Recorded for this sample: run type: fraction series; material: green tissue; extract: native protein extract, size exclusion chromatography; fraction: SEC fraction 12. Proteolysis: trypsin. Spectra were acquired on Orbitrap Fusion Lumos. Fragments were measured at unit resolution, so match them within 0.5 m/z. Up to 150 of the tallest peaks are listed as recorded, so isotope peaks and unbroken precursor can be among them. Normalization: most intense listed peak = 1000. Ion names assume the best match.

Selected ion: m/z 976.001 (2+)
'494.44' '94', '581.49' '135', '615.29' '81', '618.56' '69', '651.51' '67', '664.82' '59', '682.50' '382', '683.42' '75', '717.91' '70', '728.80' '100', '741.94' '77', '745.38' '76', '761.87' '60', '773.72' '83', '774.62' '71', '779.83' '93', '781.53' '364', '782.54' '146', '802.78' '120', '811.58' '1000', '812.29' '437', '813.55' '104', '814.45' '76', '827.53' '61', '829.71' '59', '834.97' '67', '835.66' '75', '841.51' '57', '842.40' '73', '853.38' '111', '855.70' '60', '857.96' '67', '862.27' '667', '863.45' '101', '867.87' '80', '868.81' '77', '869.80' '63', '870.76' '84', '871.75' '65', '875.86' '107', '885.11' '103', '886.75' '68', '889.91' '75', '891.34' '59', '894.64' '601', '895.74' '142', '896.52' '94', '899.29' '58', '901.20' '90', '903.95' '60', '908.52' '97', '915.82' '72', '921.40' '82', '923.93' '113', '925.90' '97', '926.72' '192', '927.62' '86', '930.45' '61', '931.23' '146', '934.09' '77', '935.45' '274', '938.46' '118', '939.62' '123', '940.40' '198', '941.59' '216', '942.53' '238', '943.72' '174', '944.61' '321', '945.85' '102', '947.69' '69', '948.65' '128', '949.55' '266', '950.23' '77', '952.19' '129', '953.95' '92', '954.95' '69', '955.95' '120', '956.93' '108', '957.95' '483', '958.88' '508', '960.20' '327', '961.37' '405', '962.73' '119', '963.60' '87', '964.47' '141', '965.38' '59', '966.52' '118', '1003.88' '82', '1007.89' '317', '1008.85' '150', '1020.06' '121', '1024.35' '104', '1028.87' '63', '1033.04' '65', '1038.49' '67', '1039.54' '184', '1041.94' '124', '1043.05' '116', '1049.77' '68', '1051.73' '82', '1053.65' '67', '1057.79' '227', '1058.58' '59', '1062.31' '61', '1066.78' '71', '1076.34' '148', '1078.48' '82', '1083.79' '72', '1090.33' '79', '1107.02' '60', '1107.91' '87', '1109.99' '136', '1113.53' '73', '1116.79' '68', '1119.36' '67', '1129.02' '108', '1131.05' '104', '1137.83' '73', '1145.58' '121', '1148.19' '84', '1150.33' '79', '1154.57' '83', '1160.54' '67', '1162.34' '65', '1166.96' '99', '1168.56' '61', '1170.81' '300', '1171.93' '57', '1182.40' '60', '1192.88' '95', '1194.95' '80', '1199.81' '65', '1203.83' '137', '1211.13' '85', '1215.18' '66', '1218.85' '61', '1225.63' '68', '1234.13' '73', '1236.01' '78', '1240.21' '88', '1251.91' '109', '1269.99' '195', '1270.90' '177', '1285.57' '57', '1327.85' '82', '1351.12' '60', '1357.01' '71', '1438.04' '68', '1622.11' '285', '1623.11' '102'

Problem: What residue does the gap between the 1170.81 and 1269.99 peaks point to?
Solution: gap=99.18; residue=valine (V); residue mass=99.07

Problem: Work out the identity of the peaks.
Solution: 494.44 y(4)+; 581.49 y(5)+; 682.50 y(6)+; 781.53 y(7)+; 894.64 y(8)+; 1007.89 y(9)+; 1236.01 y(11)+; 1438.04 y(13)+; 1622.11 y(15)+; 811.58 y(15)++; 862.27 y(16)++; 944.61 b(9)+; 1057.79 b(10)+; 1170.81 b(11)+; 1269.99 b(12)+; 1218.85 y(11)-NH3+; 827.53 b(8)-H2O+; 1251.91 b(12)-H2O+; 683.42 y(6)+ M+1; 782.54 y(7)+ M+1; 895.74 y(8)+ M+1; 1008.85 y(9)+ M+1; 1171.93 b(11)+ M+1; 1270.90 b(12)+ M+1; 1623.11 y(15)+ M+1

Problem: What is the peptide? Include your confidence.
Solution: EVTPSSDEVIIVTSSLM[Oxidation]K [confident, 99%]